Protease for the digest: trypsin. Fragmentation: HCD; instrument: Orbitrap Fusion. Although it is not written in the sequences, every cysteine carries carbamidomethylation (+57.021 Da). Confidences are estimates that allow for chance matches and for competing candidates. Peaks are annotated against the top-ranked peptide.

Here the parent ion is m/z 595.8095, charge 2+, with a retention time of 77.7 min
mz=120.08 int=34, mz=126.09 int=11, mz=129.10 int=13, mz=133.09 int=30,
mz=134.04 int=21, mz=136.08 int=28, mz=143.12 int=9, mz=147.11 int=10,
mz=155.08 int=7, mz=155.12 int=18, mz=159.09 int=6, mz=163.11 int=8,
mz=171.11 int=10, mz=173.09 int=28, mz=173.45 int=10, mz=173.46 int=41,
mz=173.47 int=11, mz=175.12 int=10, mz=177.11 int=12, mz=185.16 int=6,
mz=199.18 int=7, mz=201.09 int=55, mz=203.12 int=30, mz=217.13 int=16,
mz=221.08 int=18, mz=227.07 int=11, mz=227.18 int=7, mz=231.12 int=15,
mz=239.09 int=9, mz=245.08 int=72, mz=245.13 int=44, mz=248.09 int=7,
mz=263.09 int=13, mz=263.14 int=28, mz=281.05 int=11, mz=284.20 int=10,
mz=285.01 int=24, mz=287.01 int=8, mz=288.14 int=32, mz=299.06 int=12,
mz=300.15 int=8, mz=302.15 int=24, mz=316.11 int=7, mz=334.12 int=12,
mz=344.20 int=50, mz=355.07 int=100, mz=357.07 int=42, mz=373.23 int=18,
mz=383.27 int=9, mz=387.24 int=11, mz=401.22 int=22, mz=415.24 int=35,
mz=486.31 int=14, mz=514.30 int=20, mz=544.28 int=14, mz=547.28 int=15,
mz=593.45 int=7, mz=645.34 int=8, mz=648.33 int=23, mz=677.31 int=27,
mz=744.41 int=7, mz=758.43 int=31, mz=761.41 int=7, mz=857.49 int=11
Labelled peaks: 134.04 is y1 +D, 263.09 is y2 +E, 334.12 is y3 +A, 677.31 is y6 +PFV, 231.12 is b2 +VM, 288.14 is b3 +G, 401.22 is b4 +L, 514.30 is b5 +L, 758.43 is b7 +PF, 857.49 is b8 +V, 245.08 is y2-H2O, 316.11 is y3-H2O, 203.12 is a2, 373.23 is a4, 486.31 is a5, 284.20 is internal GLL, 300.15 is internal VAE, 302.15 is internal MGL, 344.20 is internal PFV, 415.24 is internal MGLL, 544.28 is internal PFVAE, 120.08 is imm(F)
Candidates:
- VMGLLPFVAED 99%
Modifications: none
Theoretical neutral mass: 1189.6053 Da
Intensity explained: 41%
Cleavages seen: 8 of 10
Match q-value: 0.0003
Neutral mass: 1189.604 Da
Order not fixed by the main ion series: V1-M2, P6-F7